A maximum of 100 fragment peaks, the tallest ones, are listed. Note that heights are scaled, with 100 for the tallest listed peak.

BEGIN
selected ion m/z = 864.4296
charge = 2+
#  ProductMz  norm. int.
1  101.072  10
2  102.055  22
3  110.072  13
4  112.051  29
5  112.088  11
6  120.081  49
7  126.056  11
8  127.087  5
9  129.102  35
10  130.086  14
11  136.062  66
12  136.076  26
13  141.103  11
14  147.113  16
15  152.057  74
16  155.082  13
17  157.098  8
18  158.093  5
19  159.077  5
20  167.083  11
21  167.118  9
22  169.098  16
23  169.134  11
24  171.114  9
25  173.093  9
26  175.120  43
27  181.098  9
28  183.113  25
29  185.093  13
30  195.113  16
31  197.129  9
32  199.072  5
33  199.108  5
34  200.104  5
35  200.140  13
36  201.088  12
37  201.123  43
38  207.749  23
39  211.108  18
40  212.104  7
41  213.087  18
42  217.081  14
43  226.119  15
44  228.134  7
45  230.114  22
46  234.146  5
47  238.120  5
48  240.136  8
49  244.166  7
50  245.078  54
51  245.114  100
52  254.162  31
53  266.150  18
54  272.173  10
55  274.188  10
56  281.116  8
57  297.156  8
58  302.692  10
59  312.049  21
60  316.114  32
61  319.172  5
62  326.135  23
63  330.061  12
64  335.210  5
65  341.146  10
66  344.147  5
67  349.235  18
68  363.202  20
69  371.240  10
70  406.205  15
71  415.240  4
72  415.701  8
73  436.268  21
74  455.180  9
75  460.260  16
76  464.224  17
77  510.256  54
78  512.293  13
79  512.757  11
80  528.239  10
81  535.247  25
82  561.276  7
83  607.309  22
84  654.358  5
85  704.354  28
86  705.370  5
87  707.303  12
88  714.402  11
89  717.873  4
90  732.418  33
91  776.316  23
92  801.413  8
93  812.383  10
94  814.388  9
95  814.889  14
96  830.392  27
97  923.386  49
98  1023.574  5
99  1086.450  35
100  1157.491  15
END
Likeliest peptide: RPLS[Phospho]PAQPPPPPPAPE 0.99
Chemical formula: C76H119N20O24P; Calculated monoisotopic mass: 1726.8444 Da; Precursor error: +0.2 ppm; Matched intensity: 28%; Bond coverage: 7 of 15; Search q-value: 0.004; Source protein: MIT domain-containing protein (NCU05926, Q7S0P7); Residues: 592-607; Neutral mass: 1726.845 Da; Cleavage: one end was not made by the enzyme; Stretches of unproven order: R1-P2, L3-Q7, P12-A14, P15-E16
Assigned peaks:
245.114	y2
510.256	y5
607.309	y6
704.354	y7
801.413	y8
254.162	b2
830.392	b7
464.224	b8++
512.757	b9++
561.276	b10++
349.235	b3-H2O
436.268	b4-H3PO4
732.418	b7-H3PO4
812.383	b7-H2O
415.240	b8-H3PO4++
1023.574	b10-H3PO4
512.293	b10-H3PO4++
266.150	int(PPA)
297.156	int(PAQ)
363.202	int(PPPA)
101.072	imm. Q
102.055	imm. E
112.088	imm. R-NH3

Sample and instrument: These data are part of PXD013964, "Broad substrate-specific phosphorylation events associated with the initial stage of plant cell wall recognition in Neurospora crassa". The material is from Neurospora crassa. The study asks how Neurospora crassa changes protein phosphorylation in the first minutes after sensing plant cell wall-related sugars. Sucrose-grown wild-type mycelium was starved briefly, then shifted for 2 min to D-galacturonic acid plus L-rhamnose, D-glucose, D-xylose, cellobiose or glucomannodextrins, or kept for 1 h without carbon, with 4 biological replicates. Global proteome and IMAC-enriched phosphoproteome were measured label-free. Conditions of this sample: strain: FGSC 2489; genotype: wild type; medium: Vogel's salts, pre-grown on 2% sucrose; treatment: glucomannodextrins; dose: 2 mM; time: 2 minute; extract: IMAC phosphopeptide enrichment. Proteins were proteolysed with trypsin. The peptides were measured on Q Exactive.